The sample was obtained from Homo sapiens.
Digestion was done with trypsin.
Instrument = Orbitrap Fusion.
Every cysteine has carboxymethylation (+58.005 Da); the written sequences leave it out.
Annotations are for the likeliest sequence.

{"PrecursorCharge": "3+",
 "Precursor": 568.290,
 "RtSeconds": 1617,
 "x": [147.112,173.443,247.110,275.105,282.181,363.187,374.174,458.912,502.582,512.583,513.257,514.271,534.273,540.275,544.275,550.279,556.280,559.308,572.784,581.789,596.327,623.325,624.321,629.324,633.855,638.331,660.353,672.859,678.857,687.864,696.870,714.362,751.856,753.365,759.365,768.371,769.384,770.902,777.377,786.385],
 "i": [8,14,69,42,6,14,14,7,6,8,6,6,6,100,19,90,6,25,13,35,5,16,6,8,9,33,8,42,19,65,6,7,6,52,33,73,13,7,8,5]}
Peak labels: 540.275 is y8^2+, 247.110 is a2, 753.365 is b6, 275.105 is b2, 559.308 is y5, 363.187 is y3, 374.174 is b3, 572.784 is b8^2+, 660.353 is y6, 147.112 is y1, 714.362 is b11^2+, 513.257 is b7-18^2+, 624.321 is b5, 786.385 is y12-18^2+
Likeliest peptide: LCVLHEK(hex)TPVSEK, 85%
Modified residues: a hexose on K7; Elemental formula: C73H123N17O27S; Bond coverage: 9 of 12; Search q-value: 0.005; Protein match: Albumin (ALB, P02769); Measured neutral mass: 1701.848 Da; Residues whose order the peaks leave open: L1-C2, L4-H5, P9-V10